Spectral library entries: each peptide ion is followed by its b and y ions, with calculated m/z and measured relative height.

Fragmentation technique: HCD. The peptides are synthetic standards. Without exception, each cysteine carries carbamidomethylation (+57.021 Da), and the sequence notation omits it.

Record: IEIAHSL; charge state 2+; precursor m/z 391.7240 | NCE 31
110.071 89 immonium H
132.102 9 y1
219.134 9 y2
243.134 54 b2
282.661 3 b5^2+
356.193 100 y3
427.230 50 y4
540.314 42 y5
651.346 36 b6
669.357 46 y6

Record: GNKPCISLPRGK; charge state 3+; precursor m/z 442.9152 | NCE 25
172.072 6 b2
229.148 12 y4^2+
279.129 5 b5^2+
285.690 4 y5^2+
300.167 2 b3
329.206 5 y6^2+
335.671 2 b6^2+
379.187 7 b7^2+
385.748 2 y7^2+
397.219 2 b4
435.729 2 b8^2+
457.288 100 y4
465.763 5 y8^2+
514.289 88 y9^2+
557.250 23 b5
570.372 18 y5
578.337 30 y10^2+
635.358 2 y11^2+
657.404 49 y6
670.334 6 b6
757.366 13 b7
770.488 8 y7
930.519 2 y8

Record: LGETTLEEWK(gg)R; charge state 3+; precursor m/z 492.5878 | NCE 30
171.113 33 b2
175.119 32 y1
209.132 1 y2^2+
300.155 14 b3
302.172 8 y3^2+
366.693 1 y4^2+
401.203 7 b4
417.257 43 y2
431.214 4 y5^2+
487.756 10 y6^2+
502.251 18 b5
538.280 9 y7^2+
588.804 15 y8^2+
603.336 87 y3
615.335 7 b6
651.322 2 b10^2+
653.325 11 y9^2+
681.836 17 y10^2+
732.379 92 y4
744.377 3 b7
861.421 100 y5
873.420 1 b8
974.505 33 y6
1075.553 15 y7
1176.601 6 y8

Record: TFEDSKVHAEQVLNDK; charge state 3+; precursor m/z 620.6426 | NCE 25
147.113 2 y1
249.123 26 b2
262.140 2 y2
376.183 2 y3
378.166 4 b3
472.727 3 b8^2+
489.267 3 y4
493.193 2 b4
508.246 2 b9^2+
527.270 3 y9^2+
572.767 3 b10^2+
576.804 2 y10^2+
588.335 2 y5
636.796 2 b11^2+
640.852 3 y11^2+
684.367 13 y12^2+
686.331 2 b12^2+
716.394 4 y6
741.881 22 y13^2+
742.873 8 b13^2+
806.402 100 y14^2+
807.388 34 b7
845.436 5 y7
857.408 3 b15^2+
879.936 6 y15^2+
916.473 5 y8
944.447 1 b8
1053.532 5 y9

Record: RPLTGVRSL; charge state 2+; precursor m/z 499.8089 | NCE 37
132.102 26 y1
219.134 25 y2
367.245 9 b3
390.746 34 b7^2+
421.758 11 y8^2+
434.262 28 b8^2+
468.293 10 b4
525.314 24 b5
531.325 10 y5
624.383 38 b6
632.373 43 y6
745.457 35 y7
842.509 100 y8

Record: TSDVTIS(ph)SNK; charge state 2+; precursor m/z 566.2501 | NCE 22
147.113 5 y1
189.087 61 b2
304.114 59 b3
348.188 5 y3
403.182 42 b4
472.210 4 y8^2+
504.230 12 b5
515.186 29 y4
515.726 7 y9^2+
617.314 6 b6
628.270 18 y5
729.318 100 y6
828.386 32 y7
943.413 78 y8
1030.445 12 y9

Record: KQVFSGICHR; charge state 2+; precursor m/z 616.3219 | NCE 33
175.119 28 y1
257.161 13 b2
312.178 6 y2
356.229 15 b3
438.711 3 y7^2+
472.209 9 y3
488.245 4 y8^2+
503.298 6 b4
552.274 9 y9^2+
585.293 5 y4
642.314 24 y5
729.346 48 y6
876.414 90 y7
975.483 100 y8
1057.525 4 b9
1103.542 40 y9

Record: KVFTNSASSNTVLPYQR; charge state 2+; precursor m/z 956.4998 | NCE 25
563.294 100 y4
676.378 29 y5
1164.601 29 y10
1236.622 14 b12
1322.670 14 y12
1349.706 57 b13

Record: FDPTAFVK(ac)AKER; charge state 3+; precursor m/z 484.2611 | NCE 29
175.119 6 y1
263.103 20 b2
304.162 4 y2
337.203 4 y5^2+
386.737 9 y6^2+
432.257 5 y3
460.272 19 y7^2+
495.790 46 y8^2+
503.294 16 y4
546.314 58 y9^2+
594.840 100 y10^2+
652.354 10 y11^2+
673.399 18 y5
772.468 16 y6
919.536 14 y7
990.573 13 y8
1091.621 6 y9

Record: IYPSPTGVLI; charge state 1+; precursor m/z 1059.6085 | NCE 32
245.186 15 y2
277.155 24 b2
599.376 100 y6
716.361 9 b7
783.461 70 y8
815.430 21 b8
928.514 9 b9
946.524 14 y9

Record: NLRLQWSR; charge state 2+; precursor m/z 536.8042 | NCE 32
175.119 100 y1
228.134 17 b2
384.235 33 b3
448.230 33 y3
576.289 33 y4
625.378 67 b5
689.373 100 y5
811.457 33 b6
898.489 50 b7

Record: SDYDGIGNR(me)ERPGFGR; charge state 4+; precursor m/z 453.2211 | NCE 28
203.066 9 b2
387.207 4 y10^3+
424.902 2 y11^3+
443.909 73 y12^3+
482.252 44 y13^3+
533.283 5 y5
536.606 100 y14^3+
574.948 30 y15^3+
665.360 2 y12^2+
722.874 1 y13^2+

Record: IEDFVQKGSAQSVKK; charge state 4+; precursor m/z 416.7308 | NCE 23
147.113 8 y1
231.158 4 y4^2+
243.134 28 b2
275.208 6 y2
295.187 4 y5^2+
330.706 4 y6^2+
358.161 6 b3
374.276 4 y3
387.231 6 y11^3+
402.732 15 y8^2+
436.254 25 y12^3+
461.308 25 y4
466.780 21 y9^2+
474.596 100 y13^3+
505.229 6 b4
506.603 4 b14^3+
517.611 81 y14^3+
530.809 40 y10^2+
580.343 58 y11^2+
589.367 6 y5
653.878 25 y12^2+
660.404 4 y6
711.391 6 y13^2+
804.457 6 y8

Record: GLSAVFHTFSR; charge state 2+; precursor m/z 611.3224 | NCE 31
171.113 23 b2
175.119 5 y1
258.145 24 b3
262.151 5 y2
324.167 13 y5^2+
329.182 19 b4
397.701 18 y6^2+
409.219 9 y3
428.250 8 b5
447.235 15 y7^2+
482.754 17 y8^2+
510.267 31 y4
526.270 47 y9^2+
575.319 2 b6
582.812 4 y10^2+
647.326 55 y5
712.378 4 b7
794.394 100 y6
813.425 1 b8
893.463 36 y7
964.500 17 y8
1051.532 36 y9